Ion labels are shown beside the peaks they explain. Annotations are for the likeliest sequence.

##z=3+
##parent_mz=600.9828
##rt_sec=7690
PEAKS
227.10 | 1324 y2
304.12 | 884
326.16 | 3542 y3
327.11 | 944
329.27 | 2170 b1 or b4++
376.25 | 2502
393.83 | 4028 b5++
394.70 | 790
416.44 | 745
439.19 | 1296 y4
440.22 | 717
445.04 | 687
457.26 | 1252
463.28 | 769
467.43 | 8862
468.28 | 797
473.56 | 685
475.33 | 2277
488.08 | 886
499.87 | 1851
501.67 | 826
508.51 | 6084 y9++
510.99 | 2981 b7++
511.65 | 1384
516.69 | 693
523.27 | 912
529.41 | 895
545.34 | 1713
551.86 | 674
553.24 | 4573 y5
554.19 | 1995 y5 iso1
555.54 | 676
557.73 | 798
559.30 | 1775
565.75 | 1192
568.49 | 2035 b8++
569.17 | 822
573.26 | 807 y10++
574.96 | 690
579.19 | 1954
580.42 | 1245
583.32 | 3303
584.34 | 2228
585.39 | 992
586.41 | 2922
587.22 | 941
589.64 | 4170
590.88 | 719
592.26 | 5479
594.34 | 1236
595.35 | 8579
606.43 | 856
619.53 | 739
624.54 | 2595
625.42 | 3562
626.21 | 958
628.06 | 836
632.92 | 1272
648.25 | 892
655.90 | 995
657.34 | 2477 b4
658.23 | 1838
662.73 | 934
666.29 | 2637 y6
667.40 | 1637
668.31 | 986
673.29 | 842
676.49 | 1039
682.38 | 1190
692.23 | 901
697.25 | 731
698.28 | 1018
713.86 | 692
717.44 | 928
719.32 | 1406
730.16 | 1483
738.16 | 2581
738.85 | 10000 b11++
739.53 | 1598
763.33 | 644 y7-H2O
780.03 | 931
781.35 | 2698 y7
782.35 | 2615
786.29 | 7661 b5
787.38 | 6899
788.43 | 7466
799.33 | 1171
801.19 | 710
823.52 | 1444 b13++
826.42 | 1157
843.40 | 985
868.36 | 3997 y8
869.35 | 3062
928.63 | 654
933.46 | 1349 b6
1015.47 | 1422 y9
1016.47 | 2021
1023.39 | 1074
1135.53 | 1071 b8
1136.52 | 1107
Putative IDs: {"[TMT6plex]-VEQAEFSDLNLVAH": "99%"}
Modifications: a TMT 6/10/11-plex tag on the N-terminus
Elemental formula: C77[13C]4H126N19[15N]O26
Theoretical neutral mass: 1799.9257 Da
Precursor mass error: +0.5 ppm
Explained intensity: 33%
Protein match: Synapsin-1 (SYN1, P17600)
Position in protein: 143-156
Precursor neutral mass: 1799.927 Da
Specificity: one end was not made by the enzyme
Order not fixed by the main ion series: V1-A4

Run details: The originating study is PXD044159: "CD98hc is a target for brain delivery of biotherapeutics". Source organism: Homo sapiens. Protease for the digest: trypsin. Setup: Orbitrap Fusion, CID. Fragment masses are of low resolution, good to about 0.5 m/z.